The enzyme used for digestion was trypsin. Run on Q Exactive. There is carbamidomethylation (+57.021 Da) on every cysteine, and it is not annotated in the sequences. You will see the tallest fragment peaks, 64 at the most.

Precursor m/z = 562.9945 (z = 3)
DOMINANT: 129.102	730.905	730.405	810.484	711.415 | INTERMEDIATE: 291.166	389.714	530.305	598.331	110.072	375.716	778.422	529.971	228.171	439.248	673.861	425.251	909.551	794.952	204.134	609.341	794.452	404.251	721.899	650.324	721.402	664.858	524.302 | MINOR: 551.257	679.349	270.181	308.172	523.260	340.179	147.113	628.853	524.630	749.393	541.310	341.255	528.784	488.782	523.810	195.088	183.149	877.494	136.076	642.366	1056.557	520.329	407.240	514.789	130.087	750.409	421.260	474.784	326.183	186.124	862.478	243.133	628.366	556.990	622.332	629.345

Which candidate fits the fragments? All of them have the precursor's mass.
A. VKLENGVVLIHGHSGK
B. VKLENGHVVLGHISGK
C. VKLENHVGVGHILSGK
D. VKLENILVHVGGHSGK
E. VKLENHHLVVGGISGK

Option: B; peptide: VKLENGHVVLGHISGK.

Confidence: 0.99
Peak assignments: y1 147.113 | y2 204.134 | y3 291.166 | y4 404.251 | y5 541.310 | y6 598.331 | y7 711.415 | y8 810.484 | y9 909.551 | y10 2+ 523.810 | y12 2+ 609.341 | y13 2+ 673.861 | y14 2+ 730.405 | y15 2+ 794.452 | y15 3+ 529.971 | b2 228.171 | b3 341.255 | b7 778.422 | b7 2+ 389.714 | b8 877.494 | b8 2+ 439.248 | b9 2+ 488.782 | b12 2+ 642.366 | y1-H2O 129.102 | y1-NH3 130.087 | y2-H2O 186.124 | y13-H2O 2+ 664.858 | y14-H2O 2+ 721.402 | parent-H2O 3+ 556.990 | int. GH 195.088 | int. LE 243.133 | int. VLG 270.181 | int. LGH 308.172 | int. VLGH 407.240 | imm(H) 110.072 | y15 3+ isotope 530.305 | y14-H2O 2+ isotope 721.899 | y14 2+ isotope 730.905 | y15 2+ isotope 794.952